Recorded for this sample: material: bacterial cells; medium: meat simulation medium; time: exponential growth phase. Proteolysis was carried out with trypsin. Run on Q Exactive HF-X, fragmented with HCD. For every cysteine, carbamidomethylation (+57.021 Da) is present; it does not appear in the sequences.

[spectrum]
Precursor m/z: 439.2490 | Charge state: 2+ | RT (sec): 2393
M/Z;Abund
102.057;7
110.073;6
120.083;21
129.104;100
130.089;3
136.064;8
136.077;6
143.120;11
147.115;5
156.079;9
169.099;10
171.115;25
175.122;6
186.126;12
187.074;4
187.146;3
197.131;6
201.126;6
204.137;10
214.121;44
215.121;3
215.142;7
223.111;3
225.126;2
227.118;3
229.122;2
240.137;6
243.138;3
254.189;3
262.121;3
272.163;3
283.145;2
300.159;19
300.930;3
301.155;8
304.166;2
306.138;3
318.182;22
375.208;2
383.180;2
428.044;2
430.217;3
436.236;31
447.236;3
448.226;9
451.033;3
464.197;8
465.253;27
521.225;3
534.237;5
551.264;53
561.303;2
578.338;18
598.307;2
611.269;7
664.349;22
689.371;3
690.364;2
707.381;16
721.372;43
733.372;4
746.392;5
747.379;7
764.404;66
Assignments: y1 (147.115), y2 (204.137), y3 (318.182), y4 (465.253), y5 (578.338), y6 (707.381), y7 (764.404), b2 (171.115), b3 (300.159), y1-H2O (129.104), y1-NH3 (130.089), y2-H2O (186.126), y3-NH3 (301.155), y4-NH3 (448.226), y6-H2O (689.371), y7-H2O (746.392), y7-NH3 (747.379), a2 (143.120), a3 (272.163), internal IFN (375.208), imm. E (102.057), imm. F (120.083)
Putative peptide: IGEIFNGK (confidence 0.99)
Modified residues: none | Molecular formula: C40H64N10O12 | Calculated mass: 876.4705 Da | Mass error: +14.7 ppm | Source protein: Polyribonucleotide nucleotidyltransferase (pnp, A0A7Z8CYB3) | Location: 625-632 | Observed mass: 876.483 Da